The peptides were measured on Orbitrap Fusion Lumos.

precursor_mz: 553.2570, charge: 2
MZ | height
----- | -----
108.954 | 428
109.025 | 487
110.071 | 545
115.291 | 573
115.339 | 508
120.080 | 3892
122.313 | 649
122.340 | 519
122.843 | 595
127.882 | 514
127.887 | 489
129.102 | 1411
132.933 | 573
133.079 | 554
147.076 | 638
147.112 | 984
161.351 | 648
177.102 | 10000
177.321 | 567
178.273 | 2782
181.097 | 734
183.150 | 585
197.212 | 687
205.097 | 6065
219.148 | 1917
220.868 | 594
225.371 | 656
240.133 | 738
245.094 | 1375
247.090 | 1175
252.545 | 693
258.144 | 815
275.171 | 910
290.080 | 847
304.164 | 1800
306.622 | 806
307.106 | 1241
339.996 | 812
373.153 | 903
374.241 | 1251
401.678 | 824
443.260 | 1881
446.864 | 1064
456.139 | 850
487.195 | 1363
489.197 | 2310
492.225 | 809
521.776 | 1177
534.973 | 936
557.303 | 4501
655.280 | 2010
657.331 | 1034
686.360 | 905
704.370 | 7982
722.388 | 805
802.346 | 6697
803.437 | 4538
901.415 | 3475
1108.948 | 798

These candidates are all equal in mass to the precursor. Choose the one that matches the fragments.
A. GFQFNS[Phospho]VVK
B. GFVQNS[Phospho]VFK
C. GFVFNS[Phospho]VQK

Answer: C

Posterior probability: 99%
Assignments: immonium F at 120.080, y1-18 at 129.102, y1 at 147.112, a2 at 177.102, b2 at 205.097, y2-17 at 258.144, y2 at 275.171, b3 at 304.164, y3 at 374.241, y6(2+) at 401.678, y4-98 at 443.260, y5-98 at 557.303, y5 at 655.280, y6-98 at 704.370, y6 at 802.346, y7-98 at 803.437, y7 at 901.415